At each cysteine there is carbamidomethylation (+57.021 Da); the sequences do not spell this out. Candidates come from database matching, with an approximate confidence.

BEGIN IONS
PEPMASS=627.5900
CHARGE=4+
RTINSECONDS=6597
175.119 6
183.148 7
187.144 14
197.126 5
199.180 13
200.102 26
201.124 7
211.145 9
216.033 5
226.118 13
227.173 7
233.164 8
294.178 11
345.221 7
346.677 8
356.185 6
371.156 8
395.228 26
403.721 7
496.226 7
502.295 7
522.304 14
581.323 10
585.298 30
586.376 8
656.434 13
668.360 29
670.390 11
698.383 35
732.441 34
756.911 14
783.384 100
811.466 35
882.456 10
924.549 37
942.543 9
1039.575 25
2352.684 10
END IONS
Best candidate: GERLELLIDKTENLVDSSVTFK via the M+1 peak, probability 85%
Modifications: none | Chemical formula: C110H184N28O38 | Theoretical neutral mass: 2505.3326 Da | Intensity explained: 61% | Bond coverage: 11 of 21 | Protein: Vesicle-associated membrane protein 7 (VAMP7, P51809) | Protein's organism: Homo sapiens | Measured neutral mass: 2506.331 Da (M+1 peak)
Peak assignments: 783.384 -> y7, 924.549 -> b8, 811.466 -> b7, 698.383 -> b6, 585.298 -> b5, 668.360 -> y6, 395.228 -> y3, 1039.575 -> b9, 199.180 -> internal-LL-CO, 294.178 -> y2, 670.390 -> a6, 581.323 -> y5, 882.456 -> y8, 227.173 -> internal-LL, 201.124 -> internal-VT

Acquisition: The biological material was derived from Homo sapiens. Sample conditions: material: cultured cells; fraction: HILIC fraction 10. Digestion enzyme: trypsin. Fragmented by HCD.